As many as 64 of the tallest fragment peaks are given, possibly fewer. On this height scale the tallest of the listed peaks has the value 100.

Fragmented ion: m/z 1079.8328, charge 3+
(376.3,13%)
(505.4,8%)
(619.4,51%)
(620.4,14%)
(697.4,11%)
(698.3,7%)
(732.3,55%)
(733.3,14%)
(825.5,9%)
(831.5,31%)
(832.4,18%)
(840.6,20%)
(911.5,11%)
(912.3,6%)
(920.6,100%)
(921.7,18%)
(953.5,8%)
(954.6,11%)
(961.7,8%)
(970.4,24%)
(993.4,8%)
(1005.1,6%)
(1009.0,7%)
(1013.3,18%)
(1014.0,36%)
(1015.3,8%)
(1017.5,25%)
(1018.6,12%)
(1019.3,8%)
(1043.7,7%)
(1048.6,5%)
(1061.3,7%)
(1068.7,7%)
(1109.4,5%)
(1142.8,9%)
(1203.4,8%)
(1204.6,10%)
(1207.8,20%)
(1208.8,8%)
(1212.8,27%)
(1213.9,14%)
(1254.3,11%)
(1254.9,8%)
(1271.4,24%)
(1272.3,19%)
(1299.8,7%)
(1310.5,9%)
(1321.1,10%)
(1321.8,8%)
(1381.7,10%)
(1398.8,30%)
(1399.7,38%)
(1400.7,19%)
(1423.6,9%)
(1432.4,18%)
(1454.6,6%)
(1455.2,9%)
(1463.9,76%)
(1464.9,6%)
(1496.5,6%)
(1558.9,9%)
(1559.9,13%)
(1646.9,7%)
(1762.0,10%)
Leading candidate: QLAPGMVQQMQSVC(cam)SDC(cam)NGEGEVINEK(tmt)
Conf.: 99%
Modified residues: carbamidomethylation on C14, carbamidomethylation on C17 and a TMT 6/10/11-plex tag on K27
Formula: C128[13C]4H218N37[15N]O48S4
Precursor error: -0.2 ppm
Bonds covered: 15 of 26
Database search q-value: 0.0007
Neutral mass: 3236.477 Da
Peak labels:
- y1, 376.3
- y2, 505.4
- y3, 619.4
- y3 13C, 620.4
- b7, 697.4
- y4, 732.3
- y4 13C, 733.3
- b8, 825.5
- y5, 831.5
- y5 13C, 832.4
- y13 2+, 840.6
- y14-H2O 2+, 911.5
- y14 2+, 920.6
- b9, 953.5
- y15 2+, 970.4
- b18-H2O 2+, 1009.0
- y16 2+, 1013.3
- y7, 1017.5
- y7 13C, 1018.6
- y17-H2O 2+, 1068.7
- y18 2+, 1142.8
- y9, 1203.4
- b11, 1212.8
- b11 13C, 1213.9
- y20 2+, 1271.4
- b24 2+, 1310.5
- y21 2+, 1321.1
- b13, 1398.8
- b14, 1558.9

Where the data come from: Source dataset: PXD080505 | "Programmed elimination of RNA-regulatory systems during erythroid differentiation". Species in the dataset: Homo sapiens and Mus musculus. The enzyme used for digestion was trypsin. The experiment used CID for fragmentation. Low-resolution MS/MS; allow 0.5 m/z on fragment masses.